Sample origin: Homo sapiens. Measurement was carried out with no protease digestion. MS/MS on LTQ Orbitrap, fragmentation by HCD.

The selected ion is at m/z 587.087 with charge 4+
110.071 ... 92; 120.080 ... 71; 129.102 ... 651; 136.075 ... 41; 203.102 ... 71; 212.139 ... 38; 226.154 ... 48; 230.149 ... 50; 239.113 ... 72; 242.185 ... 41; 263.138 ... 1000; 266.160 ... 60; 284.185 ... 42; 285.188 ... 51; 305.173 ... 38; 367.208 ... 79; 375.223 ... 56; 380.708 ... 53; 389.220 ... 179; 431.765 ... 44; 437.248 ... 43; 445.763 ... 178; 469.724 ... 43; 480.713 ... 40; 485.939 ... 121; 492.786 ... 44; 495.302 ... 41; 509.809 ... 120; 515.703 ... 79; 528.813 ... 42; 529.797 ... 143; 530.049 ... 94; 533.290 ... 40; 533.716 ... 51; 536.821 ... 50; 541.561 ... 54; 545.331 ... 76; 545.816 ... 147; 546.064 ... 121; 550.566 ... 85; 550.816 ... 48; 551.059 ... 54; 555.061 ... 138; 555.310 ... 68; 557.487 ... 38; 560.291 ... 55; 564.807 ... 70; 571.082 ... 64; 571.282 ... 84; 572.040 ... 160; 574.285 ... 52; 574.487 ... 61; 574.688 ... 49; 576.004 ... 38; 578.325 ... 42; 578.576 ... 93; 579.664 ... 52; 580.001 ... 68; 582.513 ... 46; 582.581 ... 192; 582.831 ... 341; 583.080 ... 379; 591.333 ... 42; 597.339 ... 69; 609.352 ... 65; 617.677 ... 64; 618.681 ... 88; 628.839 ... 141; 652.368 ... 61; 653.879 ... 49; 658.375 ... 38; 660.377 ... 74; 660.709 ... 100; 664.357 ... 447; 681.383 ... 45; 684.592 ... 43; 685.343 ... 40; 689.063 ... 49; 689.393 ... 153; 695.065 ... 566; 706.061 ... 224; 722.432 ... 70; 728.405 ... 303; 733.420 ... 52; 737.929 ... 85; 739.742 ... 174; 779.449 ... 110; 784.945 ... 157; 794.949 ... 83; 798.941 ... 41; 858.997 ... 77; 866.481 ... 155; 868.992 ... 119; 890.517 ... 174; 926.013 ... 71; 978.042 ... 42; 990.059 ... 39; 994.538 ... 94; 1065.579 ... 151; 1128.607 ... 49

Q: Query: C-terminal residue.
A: Phenylalanine, i.e. F.

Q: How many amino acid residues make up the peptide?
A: 22 residues in total.

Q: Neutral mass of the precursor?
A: M = (m/z − 1.00728) × 4 = 2344.319 Da.

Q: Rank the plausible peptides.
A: KTHKNPALKAQSGPVRSGPKPF, 0.99

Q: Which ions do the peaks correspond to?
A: 110.07 imm. H | 120.08 imm. F | 212.14 b2-H2O | 226.15 PK internal | 230.15 b2 | 239.11 TH internal | 242.19 LK internal | 263.14 y2 | 266.16 HK internal | 305.17 b5++ | 367.21 b3 | 380.71 b7-NH3++ | 389.22 b7++ | 437.25 b8-NH3++ | 445.76 b8++ | 485.94 y14+++ | 492.79 y9++ | 495.30 b4 | 509.81 b9++ | 529.80 y20++++ | 530.05 y20++++ 13C | 536.82 b10-NH3++ | 545.33 b10++ | 555.06 y21++++ | 555.31 y21++++ 13C | 564.81 y11++ | 579.66 y17+++ | 580.00 y17+++ 13C | 582.58 precursor-H2O++++ | 582.83 precursor-NH3++++ | 583.08 precursor-NH3++++ 13C | 591.33 b5-H2O | 617.68 y18+++ | 628.84 y12++ | 652.37 b19+++ | 660.38 y19+++ | 660.71 y19+++ 13C | 664.36 y13++ | 681.38 b13++ | 695.07 b20+++ | 706.06 y20+++ | 728.41 y14++ | 739.74 y21+++ | 779.45 b15++ | 784.95 y15++ | 868.99 y17++ | 890.52 b8 | 926.01 y18++ | 978.04 b19++ | 990.06 y19++ | 1128.61 y11